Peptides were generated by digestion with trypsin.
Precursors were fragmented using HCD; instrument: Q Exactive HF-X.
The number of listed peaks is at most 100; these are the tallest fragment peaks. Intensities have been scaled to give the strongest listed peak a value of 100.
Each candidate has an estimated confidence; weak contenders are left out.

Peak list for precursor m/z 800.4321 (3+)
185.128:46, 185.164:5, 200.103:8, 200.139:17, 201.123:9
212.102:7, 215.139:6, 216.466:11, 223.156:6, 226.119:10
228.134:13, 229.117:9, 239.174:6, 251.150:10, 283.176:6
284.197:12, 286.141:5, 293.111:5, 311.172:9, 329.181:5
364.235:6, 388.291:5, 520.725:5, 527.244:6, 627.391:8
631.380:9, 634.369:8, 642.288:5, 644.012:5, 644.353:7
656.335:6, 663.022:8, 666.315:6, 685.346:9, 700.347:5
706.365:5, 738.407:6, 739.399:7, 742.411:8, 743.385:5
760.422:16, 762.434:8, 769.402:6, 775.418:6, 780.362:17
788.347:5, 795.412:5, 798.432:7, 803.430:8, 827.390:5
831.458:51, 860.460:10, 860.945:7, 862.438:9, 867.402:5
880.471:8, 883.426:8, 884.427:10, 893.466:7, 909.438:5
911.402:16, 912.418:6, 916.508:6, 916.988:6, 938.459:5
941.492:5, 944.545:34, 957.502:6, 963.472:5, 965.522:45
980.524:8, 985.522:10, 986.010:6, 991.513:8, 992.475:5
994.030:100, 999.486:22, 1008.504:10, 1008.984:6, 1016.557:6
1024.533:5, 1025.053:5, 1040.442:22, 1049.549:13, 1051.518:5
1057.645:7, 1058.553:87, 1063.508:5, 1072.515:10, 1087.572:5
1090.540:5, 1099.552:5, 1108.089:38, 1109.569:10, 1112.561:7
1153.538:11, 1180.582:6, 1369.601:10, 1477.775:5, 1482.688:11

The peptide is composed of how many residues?
21 amino acid residues.

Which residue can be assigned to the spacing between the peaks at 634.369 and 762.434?
The spacing of 128.065 matches glutamine (Q), whose residue mass is 128.059.

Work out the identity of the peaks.
994.030 y(17)^2 | 1058.553 y(18)^2 | 185.128 b(2) | 965.522 y(16)^2 | 1108.089 y(19)^2 | 1049.549 y(18)-18^2 | 284.197 b(3) | 860.460 y(14)^2 | 985.522 y(17)-17^2 | 762.434 y(6) | 803.430 y(13)^2 | 991.513 b(18)-18^2 | 634.369 y(5) | 893.466 y(7) | 916.988 y(15)^2 | 286.141 int(VEG)

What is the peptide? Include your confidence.
ALVEGPLNNLRESLMQFSKPR - 0.99

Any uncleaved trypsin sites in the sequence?
The number of missed sites is 1: after R11.

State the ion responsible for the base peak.
The ion at m/z 994.030 is y(17)^2, corresponding to the last 17 residues (GPLNNLRESLMQFSKPR), charge 2+.

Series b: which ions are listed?
b2 and b3.